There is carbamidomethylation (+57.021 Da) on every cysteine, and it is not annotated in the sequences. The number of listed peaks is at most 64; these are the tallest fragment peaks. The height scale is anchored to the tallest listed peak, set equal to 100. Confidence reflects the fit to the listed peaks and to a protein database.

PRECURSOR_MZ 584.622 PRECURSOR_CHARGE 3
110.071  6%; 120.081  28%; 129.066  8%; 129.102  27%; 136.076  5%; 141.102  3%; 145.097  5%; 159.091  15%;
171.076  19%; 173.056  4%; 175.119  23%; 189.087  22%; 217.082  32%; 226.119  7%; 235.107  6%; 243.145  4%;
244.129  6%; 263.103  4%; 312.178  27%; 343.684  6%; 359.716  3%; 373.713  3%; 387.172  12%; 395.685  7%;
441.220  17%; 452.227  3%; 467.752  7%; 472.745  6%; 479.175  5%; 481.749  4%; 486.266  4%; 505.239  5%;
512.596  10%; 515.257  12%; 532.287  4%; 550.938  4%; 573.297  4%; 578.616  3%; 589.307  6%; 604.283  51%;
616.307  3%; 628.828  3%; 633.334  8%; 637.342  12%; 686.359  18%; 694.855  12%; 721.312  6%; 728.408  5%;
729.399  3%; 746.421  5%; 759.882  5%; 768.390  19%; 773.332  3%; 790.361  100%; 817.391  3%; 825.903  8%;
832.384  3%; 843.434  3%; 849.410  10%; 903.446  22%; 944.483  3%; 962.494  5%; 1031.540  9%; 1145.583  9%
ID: TDFDKNKIWYEHR
Posterior probability: 99%
Alternatives: none
Monoisotopic mass: 1750.8427 Da
Matched intensity: 77%
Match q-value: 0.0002
Protein: Isocitrate dehydrogenase [NADP], mitochondrial (IDH2, P48735)
Organism: Homo sapiens
Observed mass: 1750.844 Da
Fragment assignments:
110.071  6% <Imm-H>; 120.081  28% <Imm-F>; 129.066  8% <?>; 129.102  27% <?>; 136.076  5% <Imm-Y>; 141.102  3% <?>; 145.097  5% <?>; 159.091  15% <Imm-W>;
171.076  19% <?>; 173.056  4% <?>; 175.119  23% <y(1)>; 189.087  22% <a(2)>; 217.082  32% <b(2)>; 226.119  7% <?>; 235.107  6% <internal DF-CO>; 243.145  4% <internal KN>;
244.129  6% <internal DK>; 263.103  4% <internal DF>; 312.178  27% <y(2)>; 343.684  6% <?>; 359.716  3% <?>; 373.713  3% <?>; 387.172  12% <y(5)-NH3++>; 395.685  7% <y(5)++>;
441.220  17% <y(3)>; 452.227  3% <y(6)++>; 467.752  7% <?>; 472.745  6% <b(8)-H2O++>; 479.175  5% <b(4)>; 481.749  4% <b(8)++>; 486.266  4% <internal DKNK>; 505.239  5% <internal FDKN>;
512.596  10% <y(11)+++>; 515.257  12% <?>; 532.287  4% <?>; 550.938  4% <y(12)+++>; 573.297  4% <y(8)++>; 578.616  3% <prec-H2O+++>; 589.307  6% <?>; 604.283  51% <y(4)>;
616.307  3% <?>; 628.828  3% <y(9)-NH3++>; 633.334  8% <?>; 637.342  12% <y(9)++>; 686.359  18% <?>; 694.855  12% <y(10)++>; 721.312  6% <b(6)>; 728.408  5% <?>;
729.399  3% <?>; 746.421  5% <?>; 759.882  5% <y(11)-NH3++>; 768.390  19% <y(11)++>; 773.332  3% <y(5)-NH3>; 790.361  100% <y(5)>; 817.391  3% <y(12)-NH3++>; 825.903  8% <y(12)++>;
832.384  3% <b(7)-NH3>; 843.434  3% <?>; 849.410  10% <b(7)>; 903.446  22% <y(6)>; 944.483  3% <b(8)-H2O>; 962.494  5% <b(8)>; 1031.540  9% <y(7)>; 1145.583  9% <y(8)>

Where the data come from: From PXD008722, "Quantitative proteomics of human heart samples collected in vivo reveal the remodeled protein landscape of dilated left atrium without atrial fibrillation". Sample from Homo sapiens. Recorded for this sample: material: right atrium biopsy; clinical group: mitral valve regurgitation; fraction: 1. Digestion: trypsin. Data were collected with HCD fragmentation on Q Exactive.